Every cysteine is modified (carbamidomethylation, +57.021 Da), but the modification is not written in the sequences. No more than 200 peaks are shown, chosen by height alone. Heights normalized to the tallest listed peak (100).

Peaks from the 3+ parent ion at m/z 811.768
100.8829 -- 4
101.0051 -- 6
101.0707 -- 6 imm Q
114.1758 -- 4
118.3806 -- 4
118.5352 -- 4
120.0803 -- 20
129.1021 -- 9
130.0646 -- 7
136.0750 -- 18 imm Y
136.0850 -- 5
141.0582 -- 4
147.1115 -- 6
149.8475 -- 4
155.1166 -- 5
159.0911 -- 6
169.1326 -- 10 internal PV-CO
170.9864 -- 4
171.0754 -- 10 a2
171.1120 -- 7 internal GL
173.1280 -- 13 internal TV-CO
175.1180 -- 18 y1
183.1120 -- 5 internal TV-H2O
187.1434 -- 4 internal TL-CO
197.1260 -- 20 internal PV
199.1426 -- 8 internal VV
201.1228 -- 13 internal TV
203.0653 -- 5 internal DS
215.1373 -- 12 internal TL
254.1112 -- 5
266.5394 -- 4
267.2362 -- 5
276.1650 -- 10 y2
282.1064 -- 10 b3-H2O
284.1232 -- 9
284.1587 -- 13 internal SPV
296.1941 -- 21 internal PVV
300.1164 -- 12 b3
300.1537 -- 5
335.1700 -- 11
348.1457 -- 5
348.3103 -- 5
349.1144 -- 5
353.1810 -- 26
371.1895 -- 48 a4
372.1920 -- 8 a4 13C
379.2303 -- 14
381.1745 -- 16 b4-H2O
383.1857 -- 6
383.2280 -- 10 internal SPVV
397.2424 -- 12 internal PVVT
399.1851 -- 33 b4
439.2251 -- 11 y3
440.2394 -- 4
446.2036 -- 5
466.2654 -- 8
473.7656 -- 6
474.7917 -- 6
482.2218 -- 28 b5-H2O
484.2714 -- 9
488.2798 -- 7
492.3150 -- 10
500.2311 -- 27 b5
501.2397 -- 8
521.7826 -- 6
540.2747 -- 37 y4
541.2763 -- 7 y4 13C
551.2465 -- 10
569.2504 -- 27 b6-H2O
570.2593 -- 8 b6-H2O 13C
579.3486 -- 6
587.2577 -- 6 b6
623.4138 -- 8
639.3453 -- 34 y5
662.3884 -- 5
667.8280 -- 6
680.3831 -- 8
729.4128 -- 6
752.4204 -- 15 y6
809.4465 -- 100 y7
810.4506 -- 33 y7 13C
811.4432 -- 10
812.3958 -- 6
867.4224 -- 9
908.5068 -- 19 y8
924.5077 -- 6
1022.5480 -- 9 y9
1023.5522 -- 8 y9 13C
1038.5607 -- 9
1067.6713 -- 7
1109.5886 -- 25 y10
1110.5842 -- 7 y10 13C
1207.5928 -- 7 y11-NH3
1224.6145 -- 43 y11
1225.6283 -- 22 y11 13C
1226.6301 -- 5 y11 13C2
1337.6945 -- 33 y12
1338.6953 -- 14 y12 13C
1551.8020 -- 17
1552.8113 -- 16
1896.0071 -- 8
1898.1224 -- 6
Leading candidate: [-17.0265]-QSTVTSPVVTLLDSNVGLVTYTR (99%)
Modifications: cyclisation to pyroglutamate on the N-terminus; Calculated monoisotopic mass: 2432.2799 Da; Matched intensity: 68%; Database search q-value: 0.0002; From protein: UMP-CMP kinase (AXG93_2265s1060, A0A176WCD6); Position in protein: 365-387; Species: Marchantia polymorpha; Order taken from the database: Q1-T3, P7-L11

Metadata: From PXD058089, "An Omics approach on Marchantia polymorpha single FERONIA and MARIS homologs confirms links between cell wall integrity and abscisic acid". Species: Marchantia polymorpha. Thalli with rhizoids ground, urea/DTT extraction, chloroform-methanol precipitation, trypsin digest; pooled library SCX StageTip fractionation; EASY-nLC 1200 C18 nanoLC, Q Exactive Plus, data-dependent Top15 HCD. Digestion: trypsin. Tandem mass spectra were obtained on Q Exactive Plus by means of HCD fragmentation.